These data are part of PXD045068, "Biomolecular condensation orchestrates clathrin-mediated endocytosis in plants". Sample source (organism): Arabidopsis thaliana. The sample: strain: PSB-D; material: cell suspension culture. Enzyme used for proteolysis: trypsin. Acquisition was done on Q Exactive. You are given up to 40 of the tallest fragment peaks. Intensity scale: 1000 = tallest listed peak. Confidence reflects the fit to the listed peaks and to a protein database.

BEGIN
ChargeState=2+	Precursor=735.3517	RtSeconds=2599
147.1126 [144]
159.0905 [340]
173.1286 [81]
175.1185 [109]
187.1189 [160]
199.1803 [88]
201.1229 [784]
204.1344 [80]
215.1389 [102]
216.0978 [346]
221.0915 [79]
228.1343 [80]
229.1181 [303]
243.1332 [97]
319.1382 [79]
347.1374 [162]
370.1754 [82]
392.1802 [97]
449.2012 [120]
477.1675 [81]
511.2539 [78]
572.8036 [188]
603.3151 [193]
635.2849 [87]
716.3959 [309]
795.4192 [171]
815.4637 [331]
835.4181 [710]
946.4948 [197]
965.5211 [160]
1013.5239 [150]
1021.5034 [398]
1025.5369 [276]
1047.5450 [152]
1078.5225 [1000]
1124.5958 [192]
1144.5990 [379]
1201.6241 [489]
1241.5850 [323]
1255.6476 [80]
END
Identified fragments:
| m/z | ion |
|---|---|
| 147.1126 | y_1 |
| 159.0905 | imm(W) |
| 201.1229 | a_2 |
| 215.1389 | int. EI-CO |
| 221.0915 | int. YG |
| 229.1181 | b_2 |
| 243.1332 | int. EI |
| 392.1802 | b_3 |
| 449.2012 | b_4 |
| 477.1675 | int. TMDE |
| 511.2539 | y_8(2+) |
| 635.2849 | b_5 |
| 835.4181 | y_7 |
| 1021.5034 | y_8 |
| 1078.5225 | y_9 |
| 1241.5850 | y_10 |
Peptide: DLYGWTMDEIVK (0.90)
Modified residues: none
Formula: C67H100N14O21S
Calculated monoisotopic mass: 1468.6908 Da
Precursor mass error: -1.3 ppm
Share of listed intensity explained: 51%
Cleavages seen: 5 of 11
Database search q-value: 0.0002